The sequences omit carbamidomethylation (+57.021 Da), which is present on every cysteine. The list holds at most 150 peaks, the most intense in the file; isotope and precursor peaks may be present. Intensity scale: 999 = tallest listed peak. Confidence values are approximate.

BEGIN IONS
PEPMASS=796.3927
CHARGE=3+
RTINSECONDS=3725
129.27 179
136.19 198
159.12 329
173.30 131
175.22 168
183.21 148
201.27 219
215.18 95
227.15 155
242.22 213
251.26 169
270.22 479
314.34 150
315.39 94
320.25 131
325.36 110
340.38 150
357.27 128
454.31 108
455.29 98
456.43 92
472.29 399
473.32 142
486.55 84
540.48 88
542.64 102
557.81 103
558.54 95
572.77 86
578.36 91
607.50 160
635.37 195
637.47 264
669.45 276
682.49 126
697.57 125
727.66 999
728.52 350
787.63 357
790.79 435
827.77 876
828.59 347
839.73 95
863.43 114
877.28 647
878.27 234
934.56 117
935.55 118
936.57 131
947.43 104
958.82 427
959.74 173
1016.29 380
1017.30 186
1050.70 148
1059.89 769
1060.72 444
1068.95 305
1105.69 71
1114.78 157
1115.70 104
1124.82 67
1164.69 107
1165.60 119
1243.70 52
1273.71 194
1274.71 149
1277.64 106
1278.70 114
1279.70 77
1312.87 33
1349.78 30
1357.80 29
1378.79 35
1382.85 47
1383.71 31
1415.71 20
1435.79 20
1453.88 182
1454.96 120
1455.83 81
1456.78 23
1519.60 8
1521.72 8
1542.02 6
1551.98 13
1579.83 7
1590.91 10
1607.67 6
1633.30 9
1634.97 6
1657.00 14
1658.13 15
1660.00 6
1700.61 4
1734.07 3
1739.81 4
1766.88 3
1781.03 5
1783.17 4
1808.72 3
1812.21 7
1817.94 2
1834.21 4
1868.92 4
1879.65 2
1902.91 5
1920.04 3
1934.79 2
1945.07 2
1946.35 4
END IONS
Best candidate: [Delta:H(2)C(2)]-DQSDYVSIPIEGPYKPPHYR
Posterior probability: 70%
Close rivals: something else (30%)
Observed mass: 2386.156 Da
Peak annotations:
ion	m/z
y1	175.22
y5	669.45
y9	1114.78
y9++	557.81
y10	1243.70
y12	1453.88
y12++	727.66
y14++	827.77
y15++	877.28
y16++	958.82
y17++	1016.29
y18++	1059.89
b2	270.22
b3	357.27
b4	472.29
b5	635.37
b8	934.56
b10++	572.77
b11	1273.71
b11++	637.47
b14	1590.91
y2-H2O	320.25
y12-H2O	1435.79
y18-H2O++	1050.70
b4-H2O	454.31
a2	242.22
prec-H2O+++	790.79
Imm-Y	136.19
b4 iso1	473.32
y9 iso1	1115.70
b11 iso1	1274.71
y12 iso1	1454.96

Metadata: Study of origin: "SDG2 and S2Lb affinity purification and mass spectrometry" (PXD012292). The sample was obtained from Arabidopsis thaliana. The sample: material: seedlings; time: 10 days old. Protein digestion was performed with trypsin. The instrument in this experiment was Orbitrap Fusion. Fragment m/z values are accurate only to about 0.5.